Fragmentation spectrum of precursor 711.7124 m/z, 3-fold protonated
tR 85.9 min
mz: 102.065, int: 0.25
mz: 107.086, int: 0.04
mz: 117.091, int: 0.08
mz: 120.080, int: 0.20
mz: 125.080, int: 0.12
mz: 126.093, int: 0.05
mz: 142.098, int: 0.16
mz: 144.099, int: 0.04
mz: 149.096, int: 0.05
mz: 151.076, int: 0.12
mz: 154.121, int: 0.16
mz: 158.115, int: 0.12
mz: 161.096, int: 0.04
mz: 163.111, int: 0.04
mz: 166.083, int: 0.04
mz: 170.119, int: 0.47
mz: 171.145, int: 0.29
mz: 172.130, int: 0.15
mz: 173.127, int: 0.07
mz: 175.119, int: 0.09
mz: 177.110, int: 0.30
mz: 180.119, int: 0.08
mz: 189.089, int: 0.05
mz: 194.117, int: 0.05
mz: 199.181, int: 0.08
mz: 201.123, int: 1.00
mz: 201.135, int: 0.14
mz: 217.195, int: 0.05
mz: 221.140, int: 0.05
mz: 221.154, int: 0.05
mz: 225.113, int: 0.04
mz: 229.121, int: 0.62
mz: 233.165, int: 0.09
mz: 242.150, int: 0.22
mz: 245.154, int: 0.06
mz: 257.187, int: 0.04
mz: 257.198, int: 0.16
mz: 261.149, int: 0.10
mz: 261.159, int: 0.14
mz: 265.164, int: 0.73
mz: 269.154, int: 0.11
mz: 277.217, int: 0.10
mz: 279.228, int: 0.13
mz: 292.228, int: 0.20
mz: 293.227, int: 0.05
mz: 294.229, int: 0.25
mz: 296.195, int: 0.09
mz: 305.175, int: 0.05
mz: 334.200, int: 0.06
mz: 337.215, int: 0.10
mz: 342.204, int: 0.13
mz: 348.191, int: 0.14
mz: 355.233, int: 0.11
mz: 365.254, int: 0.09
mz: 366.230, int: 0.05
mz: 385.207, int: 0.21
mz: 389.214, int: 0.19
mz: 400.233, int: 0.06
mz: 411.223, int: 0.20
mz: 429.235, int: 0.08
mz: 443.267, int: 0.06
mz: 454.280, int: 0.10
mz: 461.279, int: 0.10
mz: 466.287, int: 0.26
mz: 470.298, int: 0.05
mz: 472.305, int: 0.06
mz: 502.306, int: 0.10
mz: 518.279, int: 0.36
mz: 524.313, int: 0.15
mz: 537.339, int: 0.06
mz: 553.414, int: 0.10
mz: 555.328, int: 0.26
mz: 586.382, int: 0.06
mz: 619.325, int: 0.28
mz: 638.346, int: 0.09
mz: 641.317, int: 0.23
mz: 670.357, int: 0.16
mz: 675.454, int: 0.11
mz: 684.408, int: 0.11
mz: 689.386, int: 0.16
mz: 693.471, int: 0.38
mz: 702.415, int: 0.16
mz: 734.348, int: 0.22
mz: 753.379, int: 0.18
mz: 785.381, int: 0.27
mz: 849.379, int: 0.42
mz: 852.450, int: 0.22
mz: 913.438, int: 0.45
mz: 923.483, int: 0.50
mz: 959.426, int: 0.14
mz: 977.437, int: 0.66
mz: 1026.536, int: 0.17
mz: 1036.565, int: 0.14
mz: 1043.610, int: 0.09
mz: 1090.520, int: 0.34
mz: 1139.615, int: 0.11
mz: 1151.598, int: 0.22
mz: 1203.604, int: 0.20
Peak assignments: y1+ 175.119 | y4+ 518.279 | y5+ 619.325 | y6+ 734.348 | y7+ 849.379 | y8+ 977.437 | y9+ 1090.520 | y10+ 1203.604 | b2+ 229.121 | b3+ 342.204 | b4+ 429.235 | b6+ 689.386 | b9+ 1043.610 | y4-CH4SO+ 454.280 | y5-CH4SO+ 555.328 | y6-CH4SO+ 670.357 | y7-CH4SO+ 785.381 | y8-CH4SO+ 913.438 | y8-H2O+ 959.426 | b4-H2O+ 411.223 | b5-H2O+ 524.313 | a2+ 201.123 | int(SLF) 348.191 | int(LQL) 355.233 | int(LSLF) 461.279 | int(LFLQ) 502.306 | imm. F 120.080
First choice: DLLSLFLQLIQDDTPM[Oxidation]VR 0.99
Molecular formula: C95H157N23O30S; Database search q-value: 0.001; Neutral mass: 2132.115 Da; Stretches of unproven order: D1-L2, L5-F6, L7-Q8, P15-V17

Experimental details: enzyme=trypsin.